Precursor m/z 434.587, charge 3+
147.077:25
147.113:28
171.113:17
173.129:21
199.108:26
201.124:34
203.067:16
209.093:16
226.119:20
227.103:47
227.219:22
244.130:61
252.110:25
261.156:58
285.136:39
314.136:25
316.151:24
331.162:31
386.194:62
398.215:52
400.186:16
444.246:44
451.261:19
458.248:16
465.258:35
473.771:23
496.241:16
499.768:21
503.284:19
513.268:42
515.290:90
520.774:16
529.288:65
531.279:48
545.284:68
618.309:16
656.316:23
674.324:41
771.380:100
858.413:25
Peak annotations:
y_1 +K 147.113
y_4 +DIQ 503.284
y_5 +D 618.309
Proposed sequence: KITVNKDDIQK 90%
Modified residues: none | Elemental formula: C56H100N16O19 | Matched intensity: 5% | Backbone bonds with an ion: 3 of 10 | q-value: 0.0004 | Source protein: Myosin-11a isoform X1 (myh11a, A0A8M9QFE6) | Location: 67-77 | Species: Danio rerio | Order not shown by the fragments: K1-K6, D8-Q10

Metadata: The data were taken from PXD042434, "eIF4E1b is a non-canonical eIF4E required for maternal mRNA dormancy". The sample was obtained from Danio rerio. The protease used was trypsin. Fragmentation by HCD.